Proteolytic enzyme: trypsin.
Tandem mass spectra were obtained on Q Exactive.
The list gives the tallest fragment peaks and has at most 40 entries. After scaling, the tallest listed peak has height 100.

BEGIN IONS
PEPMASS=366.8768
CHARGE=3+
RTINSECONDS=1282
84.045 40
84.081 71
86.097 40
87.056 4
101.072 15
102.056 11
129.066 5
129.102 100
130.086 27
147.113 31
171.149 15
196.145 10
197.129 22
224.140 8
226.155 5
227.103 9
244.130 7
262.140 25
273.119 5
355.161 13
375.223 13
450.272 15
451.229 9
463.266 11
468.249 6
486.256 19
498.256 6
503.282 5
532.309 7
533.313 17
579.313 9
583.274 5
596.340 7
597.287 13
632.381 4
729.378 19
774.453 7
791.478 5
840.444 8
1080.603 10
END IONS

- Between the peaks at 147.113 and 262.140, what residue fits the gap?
  The gap amounts to 115.027; the matching residue is aspartate (D) at residue mass 115.027.

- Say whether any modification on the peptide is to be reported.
  None.

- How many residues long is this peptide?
  The peptide has 9 residues.

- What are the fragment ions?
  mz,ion
147.113,y1
262.140,y2
375.223,y3
503.282,y4
729.378,y6
596.340,b5
129.102,y1-H2O
130.086,y1-NH3
244.130,y2-H2O
486.256,y4-NH3
840.444,y7-NH3
224.140,b2-H2O
450.272,b4-NH3
579.313,b5-NH3
468.249,b8-NH3++
101.072,a1
355.161,internal PEQ
583.274,internal PEQID
84.045,imm. E-H2O
84.081,imm. K-NH3
86.097,imm. L/I
102.056,imm. E

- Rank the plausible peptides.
  QLKPEQIDK [confident, 99%]

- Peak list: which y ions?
  y1, y2, y3, y4 and y6.

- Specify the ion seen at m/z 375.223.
  What appears at m/z 375.223 is y3, namely the last 3 residues (IDK), charge 1+.